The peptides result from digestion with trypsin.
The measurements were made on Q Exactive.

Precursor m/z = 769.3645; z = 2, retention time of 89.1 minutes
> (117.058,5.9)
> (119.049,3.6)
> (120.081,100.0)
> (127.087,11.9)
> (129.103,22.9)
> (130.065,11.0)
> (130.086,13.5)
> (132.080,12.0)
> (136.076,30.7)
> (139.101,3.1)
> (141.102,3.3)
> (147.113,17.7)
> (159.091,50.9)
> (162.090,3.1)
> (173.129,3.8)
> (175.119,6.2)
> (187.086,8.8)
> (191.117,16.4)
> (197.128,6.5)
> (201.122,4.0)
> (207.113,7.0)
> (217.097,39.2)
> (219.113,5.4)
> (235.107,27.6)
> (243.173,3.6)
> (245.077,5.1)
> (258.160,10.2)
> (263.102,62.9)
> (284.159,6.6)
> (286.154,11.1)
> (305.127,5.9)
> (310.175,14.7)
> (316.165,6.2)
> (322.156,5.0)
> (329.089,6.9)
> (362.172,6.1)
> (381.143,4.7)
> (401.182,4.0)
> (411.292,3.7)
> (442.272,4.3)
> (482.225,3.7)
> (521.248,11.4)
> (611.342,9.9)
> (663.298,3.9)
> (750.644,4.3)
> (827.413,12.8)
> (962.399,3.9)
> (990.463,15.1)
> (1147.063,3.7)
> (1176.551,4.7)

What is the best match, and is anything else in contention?
FDVWYSETSLYK
ID confidence: confident

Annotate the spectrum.
m/z 147.113: y1
m/z 310.175: y2
m/z 611.342: y5
m/z 827.413: y7
m/z 990.463: y8
m/z 1176.551: y9
m/z 263.102: b2
m/z 362.172: b3
m/z 129.103: y1-H2O
m/z 130.086: y1-NH3
m/z 235.107: a2
m/z 173.129: internal SL-CO
m/z 201.122: internal SL
m/z 258.160: internal VW-CO
m/z 286.154: internal VW
m/z 401.182: internal DVW
m/z 120.081: F immonium
m/z 136.076: Y immonium
m/z 159.091: W immonium

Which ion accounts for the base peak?
m/z 120.081 is F immonium: the immonium ion of phenylalanine.

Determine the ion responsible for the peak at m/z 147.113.
m/z: 147.113 | Ion: y1 | Description: the last residue (K), charge 1+

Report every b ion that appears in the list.
b2 and b3.